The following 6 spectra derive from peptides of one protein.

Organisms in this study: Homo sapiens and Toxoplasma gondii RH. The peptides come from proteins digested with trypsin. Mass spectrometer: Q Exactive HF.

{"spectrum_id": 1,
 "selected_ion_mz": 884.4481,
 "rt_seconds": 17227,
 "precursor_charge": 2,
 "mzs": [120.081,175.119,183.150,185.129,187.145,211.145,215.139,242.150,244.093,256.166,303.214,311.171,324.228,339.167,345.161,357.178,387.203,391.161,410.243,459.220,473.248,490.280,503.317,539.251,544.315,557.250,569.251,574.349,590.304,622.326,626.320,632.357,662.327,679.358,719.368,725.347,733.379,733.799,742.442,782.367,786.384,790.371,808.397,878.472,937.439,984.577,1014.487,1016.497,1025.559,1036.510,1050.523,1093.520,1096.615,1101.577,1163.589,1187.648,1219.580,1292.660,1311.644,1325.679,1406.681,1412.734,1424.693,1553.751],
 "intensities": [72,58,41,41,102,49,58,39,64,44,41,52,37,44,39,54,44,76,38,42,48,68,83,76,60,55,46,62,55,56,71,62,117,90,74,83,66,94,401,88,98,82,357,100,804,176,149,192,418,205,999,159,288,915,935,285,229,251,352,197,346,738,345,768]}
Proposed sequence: TIFNELLEEFNDRK
Confidence: 99%
Competing matches: nothing close
Marked peaks: 120.081 Imm-F; 187.145 a2; 215.139 b2; 244.093 internal NE; 303.214 y2; 339.167 internal NEL-H2O; 357.178 internal NEL; 391.161 internal FNE; 459.220 b4-NH3; 662.327 y5-NH3; 679.358 y5; 790.371 y6-H2O; 808.397 y6; 937.439 y7; 1050.523 y8; 1163.589 y9; 1219.580 b10-NH3; 1292.660 y10; 1406.681 y11; 1553.751 y12

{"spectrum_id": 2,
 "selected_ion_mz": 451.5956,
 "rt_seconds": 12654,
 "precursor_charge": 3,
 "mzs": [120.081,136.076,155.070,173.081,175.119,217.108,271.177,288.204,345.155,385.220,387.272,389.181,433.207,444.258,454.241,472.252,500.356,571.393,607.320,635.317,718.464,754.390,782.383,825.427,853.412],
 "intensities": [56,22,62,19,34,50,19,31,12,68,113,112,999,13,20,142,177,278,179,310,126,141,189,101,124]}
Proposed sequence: RLDSYFALVLR
Confidence: 99%
Competing matches: nothing close
Marked peaks: 120.081 Imm-F; 136.076 Imm-Y; 175.119 y1; 271.177 y2-NH3; 288.204 y2; 385.220 b3; 387.272 y3; 444.258 a4; 454.241 b4-H2O; 472.252 b4; 500.356 y4; 571.393 y5; 607.320 a5; 635.317 b5; 718.464 y6; 754.390 a6; 782.383 b6

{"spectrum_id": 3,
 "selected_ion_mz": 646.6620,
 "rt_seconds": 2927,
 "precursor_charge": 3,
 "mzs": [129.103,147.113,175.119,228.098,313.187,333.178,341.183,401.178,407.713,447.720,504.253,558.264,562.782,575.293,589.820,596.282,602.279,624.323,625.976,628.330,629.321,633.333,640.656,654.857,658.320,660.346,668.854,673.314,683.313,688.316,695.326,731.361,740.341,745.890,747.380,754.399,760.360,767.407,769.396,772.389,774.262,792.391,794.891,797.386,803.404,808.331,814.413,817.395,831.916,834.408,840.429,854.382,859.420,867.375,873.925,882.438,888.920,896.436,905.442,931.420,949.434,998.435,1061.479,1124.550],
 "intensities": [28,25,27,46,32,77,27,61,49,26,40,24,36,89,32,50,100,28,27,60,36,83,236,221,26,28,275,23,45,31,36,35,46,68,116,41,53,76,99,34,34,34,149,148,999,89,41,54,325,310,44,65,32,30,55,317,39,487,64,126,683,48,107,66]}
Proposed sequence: REDVSARPPAVSAPGDGEK
Confidence: 99%
Competing matches: nothing close
Marked peaks: 129.103 y1-H2O; 147.113 y1; 333.178 y3; 401.178 b3; 407.713 b7²⁺; 447.720 b8-NH3²⁺; 562.782 y12²⁺; 589.820 b11²⁺; 602.279 y6; 624.323 b12-H2O²⁺; 633.333 b12²⁺; 640.656 parent-H2O³⁺; 658.320 b6; 660.346 b13-NH3²⁺; 668.854 b13²⁺; 673.314 y7; 745.890 b15²⁺; 769.396 y16²⁺; 794.891 b16-NH3²⁺; 797.386 b7-NH3; 803.404 b16²⁺; 814.413 b7; 831.916 b17²⁺; 859.420 y9; 882.438 y18-H2O²⁺; 896.436 b18²⁺; 1124.550 y12

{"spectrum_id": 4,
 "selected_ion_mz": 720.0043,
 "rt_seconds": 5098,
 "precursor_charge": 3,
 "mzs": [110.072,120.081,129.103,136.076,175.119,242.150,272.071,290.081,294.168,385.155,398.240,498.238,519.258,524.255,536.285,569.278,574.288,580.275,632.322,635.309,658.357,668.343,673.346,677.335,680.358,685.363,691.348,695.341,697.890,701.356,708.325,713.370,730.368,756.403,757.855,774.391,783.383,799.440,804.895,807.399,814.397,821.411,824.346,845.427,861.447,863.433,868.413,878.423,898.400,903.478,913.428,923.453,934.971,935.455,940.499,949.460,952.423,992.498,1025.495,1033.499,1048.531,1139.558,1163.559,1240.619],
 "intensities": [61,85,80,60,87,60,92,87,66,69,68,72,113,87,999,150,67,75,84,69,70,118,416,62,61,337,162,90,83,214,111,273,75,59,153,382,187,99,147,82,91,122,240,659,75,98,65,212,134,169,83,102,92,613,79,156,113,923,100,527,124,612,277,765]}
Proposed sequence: EC(cam)LEEEKTFFATHPTYR
Confidence: 99%
Competing matches: nothing close
Marked peaks: 110.072 Imm-H; 120.081 Imm-F; 136.076 Imm-Y; 175.119 y1; 272.071 b2-H2O; 290.081 b2; 385.155 b3-H2O; 519.258 y4-NH3; 536.285 y4; 673.346 y5; 774.391 y6; 804.895 y13-H2O²⁺; 845.427 y7; 878.423 y14²⁺; 934.971 y15²⁺; 992.498 y8; 1139.558 y9; 1240.619 y10

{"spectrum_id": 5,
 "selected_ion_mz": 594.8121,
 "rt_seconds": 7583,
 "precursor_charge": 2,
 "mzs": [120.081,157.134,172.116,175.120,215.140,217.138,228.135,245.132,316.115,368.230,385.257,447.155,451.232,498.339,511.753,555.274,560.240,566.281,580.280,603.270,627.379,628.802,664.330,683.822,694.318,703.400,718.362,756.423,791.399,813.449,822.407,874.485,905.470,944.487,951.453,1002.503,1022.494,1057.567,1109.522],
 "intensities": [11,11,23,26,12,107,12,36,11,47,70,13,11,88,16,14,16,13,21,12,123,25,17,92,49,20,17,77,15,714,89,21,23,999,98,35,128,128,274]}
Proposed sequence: MLMGEEIPLR
Confidence: 99%
Competing matches: nothing close
Marked peaks: 175.120 y1; 217.138 a2; 245.132 b2; 316.115 internal GEE; 368.230 y3-NH3; 385.257 y3; 447.155 internal MGEE; 498.339 y4; 627.379 y5; 756.423 y6; 813.449 y7; 944.487 y8; 1057.567 y9

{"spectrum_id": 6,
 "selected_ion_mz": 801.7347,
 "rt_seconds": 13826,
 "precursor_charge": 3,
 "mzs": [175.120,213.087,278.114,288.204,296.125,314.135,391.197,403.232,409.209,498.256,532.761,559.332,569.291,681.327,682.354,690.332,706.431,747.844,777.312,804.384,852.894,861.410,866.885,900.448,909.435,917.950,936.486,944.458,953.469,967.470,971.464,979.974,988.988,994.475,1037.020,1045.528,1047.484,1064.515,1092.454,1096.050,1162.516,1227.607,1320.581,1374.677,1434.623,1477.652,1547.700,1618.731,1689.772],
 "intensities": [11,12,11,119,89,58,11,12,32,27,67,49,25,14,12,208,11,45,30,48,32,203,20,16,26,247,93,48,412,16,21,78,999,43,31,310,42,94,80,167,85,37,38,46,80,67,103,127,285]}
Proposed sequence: DPTIAALNLDTVDENFDRDLR
Confidence: 99%
Competing matches: nothing close
Marked peaks: 175.120 y1; 213.087 b2; 288.204 y2; 296.125 b3-H2O; 314.135 b3; 403.232 y3; 409.209 b4-H2O; 498.256 b5; 532.761 y8²⁺; 559.332 y4; 569.291 b6; 681.327 y11-H2O²⁺; 690.332 y11²⁺; 747.844 y12²⁺; 804.384 y13²⁺; 852.894 y14-NH3²⁺; 861.410 y14²⁺; 909.435 y15-NH3²⁺; 917.950 y15²⁺; 944.458 y16-H2O²⁺; 953.469 y16²⁺; 979.974 y17-H2O²⁺; 988.988 y17²⁺; 1037.020 y18-NH3²⁺; 1045.528 y18²⁺; 1047.484 y8-NH3; 1064.515 y8; 1096.050 y19²⁺; 1162.516 y9-NH3; 1477.652 y12-NH3

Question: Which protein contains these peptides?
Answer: Dynamin-like protein, putative (BN1205_058930, B9Q341, Toxoplasma gondii).

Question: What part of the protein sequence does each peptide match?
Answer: REDVSARPPAVSAPGDGEK (5-23), MLMGEEIPLR (257-266), ECLEEEKTFFATHPTYR (288-304), TIFNELLEEFNDRK (409-422), RLDSYFALVLR (632-642), DPTIAALNLDTVDENFDRDLR (712-732).

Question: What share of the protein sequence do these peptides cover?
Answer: Coverage by residue: 92 of 860 (11%).